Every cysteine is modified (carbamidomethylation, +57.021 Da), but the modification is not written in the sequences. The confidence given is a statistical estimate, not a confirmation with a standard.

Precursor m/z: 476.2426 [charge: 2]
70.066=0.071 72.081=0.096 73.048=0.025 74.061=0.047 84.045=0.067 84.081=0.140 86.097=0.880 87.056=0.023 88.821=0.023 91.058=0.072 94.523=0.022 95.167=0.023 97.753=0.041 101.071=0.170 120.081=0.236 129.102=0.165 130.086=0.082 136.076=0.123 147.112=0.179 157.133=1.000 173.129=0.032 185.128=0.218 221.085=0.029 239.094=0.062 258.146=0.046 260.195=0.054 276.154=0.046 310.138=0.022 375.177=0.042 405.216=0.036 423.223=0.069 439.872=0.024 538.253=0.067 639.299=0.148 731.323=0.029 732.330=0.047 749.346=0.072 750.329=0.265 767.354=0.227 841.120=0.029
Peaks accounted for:
ion	m/z
y1	147.11
y2	276.15
y3	423.22
y4	538.25
y5	639.30
y6	767.35
b2	185.13
y1-H2O	129.10
y1-NH3	130.09
y2-H2O	258.15
y3-H2O	405.22
y6-H2O	749.35
y6-NH3	750.33
y6-H2O^2	375.18
a2	157.13
immonium T	74.06
immonium E-H2O	84.05
immonium K-NH3	84.08
immonium L/I	86.10
immonium Q	101.07
immonium F	120.08
Candidate: ALQTDFEK
Assignment confidence: firm, 99%
Other possibilities: none found
Molecular formula: C42H66N10O15; Monoisotopic mass: 950.4709 Da; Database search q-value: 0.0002; Organism: Flavobacterium johnsoniae; Residues the ladder does not order: A1-L2

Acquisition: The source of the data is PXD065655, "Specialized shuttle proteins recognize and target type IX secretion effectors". The sample was obtained from Flavobacterium johnsoniae. Sample details: strain: CJ1827 (streptomycin-resistant derivative of ATCC 17061); material: cell lysate; medium: Casitone Yeast Extract (CYE); extract: anti-GFP co-immunoprecipitation after DSSO cross-linking. Proteins were subjected to digestion with trypsin. Acquisition was done on Q Exactive Plus. Peaks come from MaxQuant's processed lists, in which most multiply charged fragments are given as 1+.